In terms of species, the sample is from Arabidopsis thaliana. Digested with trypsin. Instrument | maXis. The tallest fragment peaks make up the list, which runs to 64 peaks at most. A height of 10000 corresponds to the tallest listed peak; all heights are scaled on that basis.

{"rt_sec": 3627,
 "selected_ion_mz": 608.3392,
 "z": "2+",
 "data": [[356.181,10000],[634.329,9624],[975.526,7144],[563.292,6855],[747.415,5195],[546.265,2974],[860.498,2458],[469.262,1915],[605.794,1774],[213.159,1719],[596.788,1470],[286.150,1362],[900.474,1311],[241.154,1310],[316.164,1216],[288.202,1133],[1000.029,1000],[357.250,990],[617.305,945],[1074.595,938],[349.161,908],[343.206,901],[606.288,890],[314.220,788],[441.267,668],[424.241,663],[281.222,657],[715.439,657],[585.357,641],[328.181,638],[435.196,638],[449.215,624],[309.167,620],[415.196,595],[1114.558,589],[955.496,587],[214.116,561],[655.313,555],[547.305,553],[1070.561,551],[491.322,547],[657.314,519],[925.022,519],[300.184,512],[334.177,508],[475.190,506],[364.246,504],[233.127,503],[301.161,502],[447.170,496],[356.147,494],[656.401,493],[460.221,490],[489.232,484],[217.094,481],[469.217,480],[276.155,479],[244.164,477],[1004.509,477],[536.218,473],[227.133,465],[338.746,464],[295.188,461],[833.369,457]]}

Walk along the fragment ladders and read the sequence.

For precursor m/z 608.3392 and charge 2+: neutral mass 1214.664 Da.

Reading the y ions from the C-terminus, with water plus a proton (19.018) as the start:
y? 563.292: +544.274 = residues not identified by this step
y? 634.329: +71.037 = A
y? 747.415: +113.086 = L/I
y? 860.498: +113.083 = L/I
y? 975.526: +115.028 = D
y? 1074.595: +99.069 = V
Gap from the last y ion to MH+: 141.08 = V with the terminal +42.01

b ladder, starting at 1.007 for a proton, read from the N-terminus:
b? 241.154: +240.147 = residues not identified by this step
b? 356.181: +115.027 = D
b? 469.262: +113.081 = L/I

Putting the steps together: (+42.01)-VVDLLA{544.274}. This is not a full sequence. L stands for leucine or isoleucine, which have the same mass.

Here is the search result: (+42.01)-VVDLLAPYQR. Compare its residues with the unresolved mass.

544.274 Da is PYQR, whose residues add up to 544.276.
Its calculated mass is 1214.666 Da, and the precursor gives 1214.664.

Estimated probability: 0.85
Matched peaks:
| m/z | ion |
|---|---|
| 213.159 | a(2) |
| 241.154 | b(2) |
| 286.150 | y(2)-NH3 |
| 356.181 | b(3) |
| 441.267 | a(4) |
| 449.215 | y(3)-NH3 |
| 460.221 | int APYQ |
| 469.262 | b(4) |
| 546.265 | y(4)-NH3 |
| 563.292 | y(4) |
| 617.305 | y(5)-NH3 |
| 634.329 | y(5) |
| 747.415 | y(6) |
| 860.498 | y(7) |
| 975.526 | y(8) |
| 1074.595 | y(9) |